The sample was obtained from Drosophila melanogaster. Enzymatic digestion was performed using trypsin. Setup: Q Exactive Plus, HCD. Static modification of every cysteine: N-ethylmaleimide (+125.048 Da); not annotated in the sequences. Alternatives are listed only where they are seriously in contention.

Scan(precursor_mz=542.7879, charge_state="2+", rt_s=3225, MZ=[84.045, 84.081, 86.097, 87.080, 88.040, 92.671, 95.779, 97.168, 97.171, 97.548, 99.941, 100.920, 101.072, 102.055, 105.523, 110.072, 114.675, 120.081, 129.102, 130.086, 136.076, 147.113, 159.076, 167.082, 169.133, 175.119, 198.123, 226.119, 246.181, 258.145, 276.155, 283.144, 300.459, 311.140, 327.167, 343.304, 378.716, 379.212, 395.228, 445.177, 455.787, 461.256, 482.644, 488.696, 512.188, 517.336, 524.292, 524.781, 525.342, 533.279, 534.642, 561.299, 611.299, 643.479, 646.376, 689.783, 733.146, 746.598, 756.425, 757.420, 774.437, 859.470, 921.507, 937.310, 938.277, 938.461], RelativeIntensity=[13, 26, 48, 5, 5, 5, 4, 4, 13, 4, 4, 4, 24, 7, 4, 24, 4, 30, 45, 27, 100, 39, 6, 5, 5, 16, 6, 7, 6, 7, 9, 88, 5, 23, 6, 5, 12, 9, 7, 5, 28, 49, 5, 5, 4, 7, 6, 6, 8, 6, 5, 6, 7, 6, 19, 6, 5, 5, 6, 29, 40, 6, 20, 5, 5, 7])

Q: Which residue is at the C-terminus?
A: Lysine, symbol K.

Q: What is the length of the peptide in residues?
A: Residues: 8.

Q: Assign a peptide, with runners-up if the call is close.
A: YFQEKIEK (prob. 0.99)

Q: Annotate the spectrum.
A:
  147.113 y(1)
  276.155 y(2)
  517.336 y(4)
  646.376 y(5)
  774.437 y(6)
  921.507 y(7)
  461.256 y(7) 2+
  311.140 b(2)
  938.461 b(7)
  129.102 y(1)-H2O
  130.086 y(1)-NH3
  258.145 y(2)-H2O
  756.425 y(6)-H2O
  378.716 y(6)-H2O 2+
  379.212 y(6)-NH3 2+
  283.144 a(2)
  84.045 Imm-E-H2O
  84.081 Imm-K-NH3
  86.097 Imm-L/I
  101.072 Imm-Q
  102.055 Imm-E
  120.081 Imm-F
  136.076 Imm-Y